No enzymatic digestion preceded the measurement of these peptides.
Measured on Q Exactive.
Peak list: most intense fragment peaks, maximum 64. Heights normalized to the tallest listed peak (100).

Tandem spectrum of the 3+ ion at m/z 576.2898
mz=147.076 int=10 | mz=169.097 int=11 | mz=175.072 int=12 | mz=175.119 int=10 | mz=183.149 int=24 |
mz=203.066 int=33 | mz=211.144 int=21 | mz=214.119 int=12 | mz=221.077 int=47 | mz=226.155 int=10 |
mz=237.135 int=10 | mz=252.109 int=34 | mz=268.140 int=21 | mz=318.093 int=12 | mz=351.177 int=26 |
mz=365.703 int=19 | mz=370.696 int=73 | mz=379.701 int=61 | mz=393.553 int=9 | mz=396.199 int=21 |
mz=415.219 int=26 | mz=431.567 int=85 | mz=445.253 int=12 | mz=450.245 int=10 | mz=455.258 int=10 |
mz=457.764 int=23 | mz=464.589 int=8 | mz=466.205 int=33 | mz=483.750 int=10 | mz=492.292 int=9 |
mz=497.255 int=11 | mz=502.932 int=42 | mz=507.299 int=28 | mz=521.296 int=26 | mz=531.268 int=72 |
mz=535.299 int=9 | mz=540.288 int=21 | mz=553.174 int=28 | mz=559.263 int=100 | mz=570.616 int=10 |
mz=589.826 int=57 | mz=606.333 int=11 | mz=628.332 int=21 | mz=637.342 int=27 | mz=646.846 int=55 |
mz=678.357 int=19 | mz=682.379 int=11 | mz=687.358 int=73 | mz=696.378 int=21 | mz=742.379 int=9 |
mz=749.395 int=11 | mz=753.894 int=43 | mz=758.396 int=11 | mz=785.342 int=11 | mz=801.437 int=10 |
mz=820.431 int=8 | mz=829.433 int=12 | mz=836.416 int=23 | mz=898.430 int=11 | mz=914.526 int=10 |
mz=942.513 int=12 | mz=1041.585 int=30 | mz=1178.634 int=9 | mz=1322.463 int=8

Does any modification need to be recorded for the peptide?
Yes, specifically cyclisation to pyroglutamate on the N-terminus.

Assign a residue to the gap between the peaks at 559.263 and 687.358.
The two peaks differ by 128.095; this matches lysine (K), residue mass 128.095.

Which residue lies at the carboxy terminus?
The residue is aspartate (D).

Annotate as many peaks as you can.
y2 +SD (221.077), y7 (785.342), y8 +I (898.430), b2 +[Gln->pyro-Glu]-QR (268.140), b4 +AG (396.199), b5 +Y (559.263), b6 +K (687.358), b7 +A (758.396), b7^2+ (379.701), b8 +A (829.433), b8^2+ (415.219), b9 +I (942.513), b10 +V (1041.585), b10^2+ (521.296), b11 +H (1178.634), b11^2+ (589.826), b12^2+ +N (646.846), b13^2+ +V (696.378), b14^2+ +D (753.894), y2-H2O (203.066), y3-H2O (318.093), b7-H2O^2+ (370.696), a5 (531.268), a8 (801.437), a9 (914.526), p-NH3^3+ (570.616), internal NV (214.119), internal VH (237.135), internal HN (252.109), internal VHN (351.177), internal VHNV (450.245), internal HNVD (466.205)

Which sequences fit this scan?
1. [Gln->pyro-Glu]-QRAGYKAAIVHNVDSD | 99%

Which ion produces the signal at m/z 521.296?
mz=521.296; ion=b10^2+; description=the first 10 residues (QRAGYKAAIV), charge 2+